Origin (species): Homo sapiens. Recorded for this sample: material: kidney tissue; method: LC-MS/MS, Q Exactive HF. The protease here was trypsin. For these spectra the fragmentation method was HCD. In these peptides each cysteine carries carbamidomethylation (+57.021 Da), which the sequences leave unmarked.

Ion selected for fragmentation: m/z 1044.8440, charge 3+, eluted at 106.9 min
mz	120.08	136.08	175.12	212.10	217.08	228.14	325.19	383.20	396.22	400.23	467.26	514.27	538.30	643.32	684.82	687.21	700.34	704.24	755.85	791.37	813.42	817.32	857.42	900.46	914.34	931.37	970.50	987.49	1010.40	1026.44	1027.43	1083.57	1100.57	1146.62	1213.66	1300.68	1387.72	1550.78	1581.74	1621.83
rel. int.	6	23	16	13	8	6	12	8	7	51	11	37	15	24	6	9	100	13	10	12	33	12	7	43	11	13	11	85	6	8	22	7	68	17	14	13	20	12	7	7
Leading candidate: SEEDNELNLPNLAAAYSSILSSLGENPQR with an M+1 precursor
Assignment confidence: 0.90
PTMs: none | Elemental formula: C132H211N37O51 | Calculated monoisotopic mass: 3130.5055 Da | From protein: GTP cyclohydrolase 1 (GCH1, P30793) | Residues: 60-88
Interpreted peaks:
m/z 136.08: Imm-Y
m/z 175.12: y1
m/z 212.10: int. PN
m/z 217.08: b2
m/z 228.14: int. LN
m/z 325.19: int. NLP
m/z 383.20: y3-NH3
m/z 396.22: int. PNLA
m/z 400.23: y3
m/z 467.26: int. PNLAA
m/z 514.27: y4
m/z 538.30: int. PNLAAA
m/z 643.32: y5
m/z 687.21: b6-NH3
m/z 700.34: y6
m/z 704.24: b6
m/z 813.42: y7
m/z 817.32: b7
m/z 900.46: y8
m/z 914.34: b8-NH3
m/z 931.37: b8
m/z 987.49: y9
m/z 1026.44: b9-H2O
m/z 1027.43: b9-NH3
m/z 1100.57: y10
m/z 1213.66: y11
m/z 1300.68: y12
m/z 1387.72: y13
m/z 1550.78: y14
m/z 1581.74: b15
m/z 1621.83: y15